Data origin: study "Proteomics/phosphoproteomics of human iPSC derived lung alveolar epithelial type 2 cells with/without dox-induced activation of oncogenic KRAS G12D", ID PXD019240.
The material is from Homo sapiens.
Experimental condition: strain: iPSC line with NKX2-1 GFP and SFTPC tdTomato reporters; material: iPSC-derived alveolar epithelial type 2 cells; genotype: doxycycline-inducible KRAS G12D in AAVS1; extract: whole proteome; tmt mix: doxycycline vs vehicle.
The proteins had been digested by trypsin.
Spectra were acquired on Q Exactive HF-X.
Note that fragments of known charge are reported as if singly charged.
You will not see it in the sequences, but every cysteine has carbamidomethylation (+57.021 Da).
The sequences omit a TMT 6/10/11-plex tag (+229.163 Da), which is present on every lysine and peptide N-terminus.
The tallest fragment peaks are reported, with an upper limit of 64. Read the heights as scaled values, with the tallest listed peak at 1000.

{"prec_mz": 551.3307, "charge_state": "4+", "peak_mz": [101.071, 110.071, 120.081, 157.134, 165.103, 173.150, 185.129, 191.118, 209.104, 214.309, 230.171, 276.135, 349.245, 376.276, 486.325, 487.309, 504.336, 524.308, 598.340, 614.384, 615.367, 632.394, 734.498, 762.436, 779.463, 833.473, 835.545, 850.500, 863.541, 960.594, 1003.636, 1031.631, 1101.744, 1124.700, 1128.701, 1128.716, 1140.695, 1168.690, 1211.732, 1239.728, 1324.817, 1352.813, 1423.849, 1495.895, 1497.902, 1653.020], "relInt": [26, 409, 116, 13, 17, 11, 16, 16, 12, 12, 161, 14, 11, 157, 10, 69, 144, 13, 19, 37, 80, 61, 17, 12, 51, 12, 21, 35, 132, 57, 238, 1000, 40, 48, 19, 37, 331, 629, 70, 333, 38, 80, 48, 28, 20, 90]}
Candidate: FKEPAHALAFQQK
Est. probability: 99%
Alternatives: nothing close
Modified residues: only the fixed ones
Error: +0.3 ppm
Share of listed intensity explained: 93%
Bonds covered: 11 of 12
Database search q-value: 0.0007
Protein: RNA-binding protein 33 (RBM33, Q96EV2)
Position in protein: 1140-1152
Residues whose order the peaks leave open: F1-K2
Marked peaks: immonium Q = 101.071, immonium H = 110.071, immonium F = 120.081, int. AL-28 = 157.134, int. AL = 185.129, int. AH = 209.104, cleaved tag = 230.171, int. FQ = 276.135, a1 = 349.245, y1 = 376.276, y2-18 = 486.325, y2-17 = 487.309, y2 = 504.336, b10^3+ = 524.308, y3-18 = 614.384, y3-17 = 615.367, y3 = 632.394, b2 = 734.498, y4-17 = 762.436, y4 = 779.463, y5-17 = 833.473, a3 = 835.545, y5 = 850.500, b3 = 863.541, b4 = 960.594, a5 = 1003.636, b5 = 1031.631, a6 = 1140.695, b6 = 1168.690, a7 = 1211.732, b7 = 1239.728, a8 = 1324.817, b8 = 1352.813, b9 = 1423.849